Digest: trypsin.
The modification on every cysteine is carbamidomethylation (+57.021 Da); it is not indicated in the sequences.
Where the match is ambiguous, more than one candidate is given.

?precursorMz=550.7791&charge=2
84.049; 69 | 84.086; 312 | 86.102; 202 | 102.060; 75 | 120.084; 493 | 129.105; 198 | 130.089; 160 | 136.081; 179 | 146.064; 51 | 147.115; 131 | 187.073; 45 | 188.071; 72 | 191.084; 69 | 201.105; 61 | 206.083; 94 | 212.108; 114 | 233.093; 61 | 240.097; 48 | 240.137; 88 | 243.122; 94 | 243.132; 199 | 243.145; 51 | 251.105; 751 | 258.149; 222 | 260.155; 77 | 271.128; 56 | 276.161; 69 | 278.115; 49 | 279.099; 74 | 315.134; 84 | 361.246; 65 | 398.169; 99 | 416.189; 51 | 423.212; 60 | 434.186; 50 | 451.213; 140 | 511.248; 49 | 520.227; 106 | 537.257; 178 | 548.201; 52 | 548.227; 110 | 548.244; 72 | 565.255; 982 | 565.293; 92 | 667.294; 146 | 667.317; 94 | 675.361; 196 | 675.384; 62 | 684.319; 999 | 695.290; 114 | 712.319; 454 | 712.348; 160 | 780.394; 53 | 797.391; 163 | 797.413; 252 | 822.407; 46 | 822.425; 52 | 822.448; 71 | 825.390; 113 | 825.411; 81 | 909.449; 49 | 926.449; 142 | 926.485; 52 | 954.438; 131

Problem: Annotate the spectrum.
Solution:
mz,ion
147.12,y1
276.16,y2
451.21,b3
565.26,b4
712.32,b5
825.41,b6
954.44,b7
258.15,y2-H2O
926.45,y7-H2O
434.19,b3-NH3
548.23,b4-NH3
695.29,b5-NH3
260.16,a2
423.21,a3
797.41,a6

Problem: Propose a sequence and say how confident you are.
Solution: RMYNFLEK
ID confidence: fairly confident, 95%
Alternative assignments: none

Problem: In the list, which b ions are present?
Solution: b3, b4, b5, b6 and b7.

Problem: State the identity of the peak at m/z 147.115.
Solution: Peak m/z 147.115 -> y1: the last residue (K), charge 1+.

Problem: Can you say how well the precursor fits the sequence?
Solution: theoretical_mz=550.7815; error=-4.4 ppm.